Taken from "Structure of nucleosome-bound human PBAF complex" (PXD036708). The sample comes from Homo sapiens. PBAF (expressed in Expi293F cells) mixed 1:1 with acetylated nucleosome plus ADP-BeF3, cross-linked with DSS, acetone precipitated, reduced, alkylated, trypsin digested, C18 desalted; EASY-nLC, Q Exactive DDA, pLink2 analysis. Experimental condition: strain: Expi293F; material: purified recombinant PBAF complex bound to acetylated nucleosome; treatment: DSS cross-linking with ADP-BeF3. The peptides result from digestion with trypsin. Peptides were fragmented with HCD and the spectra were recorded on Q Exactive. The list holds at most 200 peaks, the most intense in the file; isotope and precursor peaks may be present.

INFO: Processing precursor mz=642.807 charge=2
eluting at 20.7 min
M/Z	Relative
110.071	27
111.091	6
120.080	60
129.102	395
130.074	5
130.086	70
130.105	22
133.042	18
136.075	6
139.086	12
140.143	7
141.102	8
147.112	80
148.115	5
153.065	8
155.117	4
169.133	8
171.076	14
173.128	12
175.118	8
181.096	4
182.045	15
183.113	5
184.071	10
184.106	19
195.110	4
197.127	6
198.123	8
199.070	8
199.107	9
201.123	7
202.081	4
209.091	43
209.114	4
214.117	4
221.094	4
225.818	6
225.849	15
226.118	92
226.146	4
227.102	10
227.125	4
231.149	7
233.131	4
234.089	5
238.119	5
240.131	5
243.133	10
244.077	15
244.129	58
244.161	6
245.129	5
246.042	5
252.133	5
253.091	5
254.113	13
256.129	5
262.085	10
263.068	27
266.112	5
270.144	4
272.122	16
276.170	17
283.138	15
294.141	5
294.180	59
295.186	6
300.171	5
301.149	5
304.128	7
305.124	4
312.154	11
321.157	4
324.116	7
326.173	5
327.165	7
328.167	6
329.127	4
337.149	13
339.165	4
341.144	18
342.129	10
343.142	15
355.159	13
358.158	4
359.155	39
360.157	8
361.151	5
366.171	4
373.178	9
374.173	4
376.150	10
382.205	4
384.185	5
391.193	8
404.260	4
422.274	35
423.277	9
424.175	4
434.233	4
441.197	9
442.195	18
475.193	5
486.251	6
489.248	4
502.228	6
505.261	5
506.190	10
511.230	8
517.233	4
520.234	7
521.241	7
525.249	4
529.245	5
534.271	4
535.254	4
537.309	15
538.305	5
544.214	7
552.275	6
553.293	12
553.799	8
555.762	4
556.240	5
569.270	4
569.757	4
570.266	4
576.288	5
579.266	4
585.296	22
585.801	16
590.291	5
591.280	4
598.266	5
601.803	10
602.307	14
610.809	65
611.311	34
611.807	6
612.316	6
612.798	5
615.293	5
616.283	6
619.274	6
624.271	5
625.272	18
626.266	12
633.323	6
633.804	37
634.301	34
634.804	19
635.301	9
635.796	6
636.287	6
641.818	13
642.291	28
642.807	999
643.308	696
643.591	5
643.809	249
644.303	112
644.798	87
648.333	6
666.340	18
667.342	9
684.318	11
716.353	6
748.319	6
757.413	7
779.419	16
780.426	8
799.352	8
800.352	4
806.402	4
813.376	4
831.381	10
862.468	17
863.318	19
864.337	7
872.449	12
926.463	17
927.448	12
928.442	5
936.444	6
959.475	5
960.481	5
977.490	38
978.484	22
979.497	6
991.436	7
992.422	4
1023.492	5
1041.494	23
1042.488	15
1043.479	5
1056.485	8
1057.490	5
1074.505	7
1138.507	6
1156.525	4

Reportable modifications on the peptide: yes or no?
Yep: oxidation on M4.

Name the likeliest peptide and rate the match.
DKDM[+15.9949]LEDKFK
Conf.: very strong

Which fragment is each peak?
y1 147.112; y2 294.180; y3 422.274; y4 537.309; y5 666.340; y6 779.419; y7 926.463; y8 1041.494; y9 2+ 585.296; b2 244.129; b3 359.155; b4 506.190; b5 619.274; b6 748.319; b8 991.436; b9 1138.507; b9 2+ 569.757; y1-H2O 129.102; y1-NH3 130.086; y2-H2O 276.170; y5-H2O 648.333; y7-CH4SO 862.468; y8-CH4SO 977.490; y9-CH4SO 2+ 553.293; y9-H2O 2+ 576.288; b2-H2O 226.118; b2-NH3 227.102; b3-H2O 341.144; b3-NH3 342.129; b4-CH4SO 442.195; b6-CH4SO 684.318; b9-CH4SO 1074.505; a5 591.280; precursor-CH4SO 2+ 610.809; precursor-H2O 2+ 633.804; precursor 2+ 642.807; LED internal 358.158; DM[+15.9949]L internal 376.150; LEDK internal 486.251; F immonium 120.080; y1-H2O isotope 130.105; y1 isotope 148.115; b2 isotope 245.129; y2 isotope 295.186; b3 isotope 360.157; y3 isotope 423.277; y9-CH4SO 2+ isotope 553.799; y9 2+ isotope 585.801; precursor-CH4SO 2+ isotope 611.311; precursor-CH4SO 2+ 2nd isotope 611.807; precursor-H2O 2+ isotope 634.301; precursor-H2O 2+ 2nd isotope 634.804; precursor-H2O 2+ 3rd isotope 635.301; precursor 2+ isotope 643.308; precursor 2+ 2nd isotope 643.809; y5 isotope 667.342; y6 isotope 780.426; y8 isotope 1042.488

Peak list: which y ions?
y1, y2, y3, y4, y5, y6, y7, y8 and y9.

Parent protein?
Bromodomain-containing protein 7 (BRD7, Q9NPI1), residues 298 to 307.

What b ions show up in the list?
b2, b3, b4, b5, b6, b8 and b9.